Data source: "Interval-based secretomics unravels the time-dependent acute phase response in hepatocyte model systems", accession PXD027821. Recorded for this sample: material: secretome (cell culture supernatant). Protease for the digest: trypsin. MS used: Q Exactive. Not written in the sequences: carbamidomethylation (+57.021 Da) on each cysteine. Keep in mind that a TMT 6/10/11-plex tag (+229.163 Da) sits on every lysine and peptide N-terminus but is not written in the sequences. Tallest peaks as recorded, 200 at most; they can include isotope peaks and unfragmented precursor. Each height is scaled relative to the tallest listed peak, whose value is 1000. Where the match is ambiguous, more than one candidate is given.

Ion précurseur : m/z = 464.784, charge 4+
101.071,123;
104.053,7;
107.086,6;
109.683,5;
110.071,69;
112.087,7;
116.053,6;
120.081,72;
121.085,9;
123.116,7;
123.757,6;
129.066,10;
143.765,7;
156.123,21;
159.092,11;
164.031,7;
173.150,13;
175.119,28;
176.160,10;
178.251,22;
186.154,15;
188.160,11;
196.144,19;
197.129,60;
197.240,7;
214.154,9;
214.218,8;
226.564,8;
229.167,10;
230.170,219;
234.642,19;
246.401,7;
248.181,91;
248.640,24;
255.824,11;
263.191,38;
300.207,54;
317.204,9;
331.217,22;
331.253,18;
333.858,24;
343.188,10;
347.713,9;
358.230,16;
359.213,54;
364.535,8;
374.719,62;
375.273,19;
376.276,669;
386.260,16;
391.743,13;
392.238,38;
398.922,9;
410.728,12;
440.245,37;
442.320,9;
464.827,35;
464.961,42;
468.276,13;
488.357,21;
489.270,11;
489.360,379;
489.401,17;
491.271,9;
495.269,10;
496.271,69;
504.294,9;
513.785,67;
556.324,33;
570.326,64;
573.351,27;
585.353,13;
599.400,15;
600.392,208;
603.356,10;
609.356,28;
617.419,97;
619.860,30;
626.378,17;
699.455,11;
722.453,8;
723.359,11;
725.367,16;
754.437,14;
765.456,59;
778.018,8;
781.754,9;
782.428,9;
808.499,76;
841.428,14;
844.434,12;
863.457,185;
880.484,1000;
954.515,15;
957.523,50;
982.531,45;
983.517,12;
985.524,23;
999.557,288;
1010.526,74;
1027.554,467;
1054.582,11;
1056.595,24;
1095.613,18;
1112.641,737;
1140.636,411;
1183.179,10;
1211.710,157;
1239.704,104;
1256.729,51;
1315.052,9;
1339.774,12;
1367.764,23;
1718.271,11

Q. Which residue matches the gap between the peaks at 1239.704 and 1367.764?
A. Delta = 128.060; match: glutamine (Q) (residue mass 128.059).

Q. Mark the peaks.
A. imm(Q) at 101.071, imm(H) at 110.071, imm(R-NH3) at 112.087, imm(F) at 120.081, imm(F) M+1 at 121.085, tag ion at 230.170, b2²⁺ at 248.640, b4³⁺ at 255.824, a1 at 331.217, b6³⁺ at 343.188, b1 at 359.213, b4-NH3²⁺ at 374.719, y1 at 376.276, a2 at 468.276, y2 at 489.360, b2 at 496.271, y3-NH3 at 600.392, b3 at 609.356, y3 at 617.419, y4-NH3 at 699.455, b4 at 765.456, b5-NH3 at 863.457, b5 at 880.484, a6 at 999.557, b6-NH3 at 1010.526, b6 at 1027.554, a7 at 1112.641, b7 at 1140.636, a8 at 1211.710, b8 at 1239.704, a9 at 1339.774, b9 at 1367.764

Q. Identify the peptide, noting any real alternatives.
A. EHLRDFLVQIK (very strong)

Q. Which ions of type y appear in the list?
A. y1, y2 and y3.

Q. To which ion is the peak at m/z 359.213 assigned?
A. The peak at m/z 359.213 is assigned to b1, which represents the first residue (E), charge 1+.

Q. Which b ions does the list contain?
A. b1, b2, b3, b4, b5, b6, b7, b8 and b9.

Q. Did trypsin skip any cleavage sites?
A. The enzyme failed to cut after R4, giving a count of 1.